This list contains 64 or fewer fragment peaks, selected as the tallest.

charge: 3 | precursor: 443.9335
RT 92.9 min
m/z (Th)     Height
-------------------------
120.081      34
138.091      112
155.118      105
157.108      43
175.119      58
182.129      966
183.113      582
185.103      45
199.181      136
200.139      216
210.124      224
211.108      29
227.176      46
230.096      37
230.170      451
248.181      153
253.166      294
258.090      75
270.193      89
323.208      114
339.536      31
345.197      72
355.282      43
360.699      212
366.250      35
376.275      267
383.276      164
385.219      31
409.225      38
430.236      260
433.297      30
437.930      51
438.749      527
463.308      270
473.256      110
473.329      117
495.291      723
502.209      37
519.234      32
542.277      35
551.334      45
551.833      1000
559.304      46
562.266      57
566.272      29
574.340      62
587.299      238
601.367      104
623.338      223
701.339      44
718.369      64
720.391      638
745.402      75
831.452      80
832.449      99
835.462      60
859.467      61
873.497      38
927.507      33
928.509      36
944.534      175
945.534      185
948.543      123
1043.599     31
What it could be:
1) QVLIRPC[+57.0215]SK[+229.1629] | 99%
Mods: carbamidomethylation on C7 and a TMT 6/10/11-plex tag on K9
Molecular formula: C55[13C]4H105N16[15N]O15S
Calculated mass: 1328.7801 Da
Precursor error: -1.1 ppm
Matched intensity: 57%
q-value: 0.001
Observed mass: 1328.779 Da
Order taken from the database: none
Labelled peaks:
| m/z | ion |
|---|---|
| 199.181 | int(LI-CO) |
| 200.139 | a2 |
| 210.124 | b2-H2O |
| 211.108 | b2-NH3 |
| 227.176 | int(LI) |
| 230.096 | int(PC[+57.0215]-CO) |
| 230.170 | intact tag |
| 258.090 | int(PC[+57.0215]) |
| 270.193 | int(IR) |
| 323.208 | b3-H2O |
| 360.699 | y4++ |
| 376.275 | y1 |
| 383.276 | int(LIR) |
| 430.236 | y5-NH3++ |
| 437.930 | precursor-H2O+++ |
| 438.749 | y5++ |
| 463.308 | y2 |
| 495.291 | y6++ |
| 551.833 | y7++ |
| 601.367 | y8++ |
| 623.338 | y3 |
| 720.391 | y4 |
| 859.467 | y5-NH3 |

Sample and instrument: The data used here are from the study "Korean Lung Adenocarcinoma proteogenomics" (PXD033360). Source organism: Homo sapiens. Proteins were proteolysed with trypsin. Fragmentation by HCD; spectra measured on Q Exactive.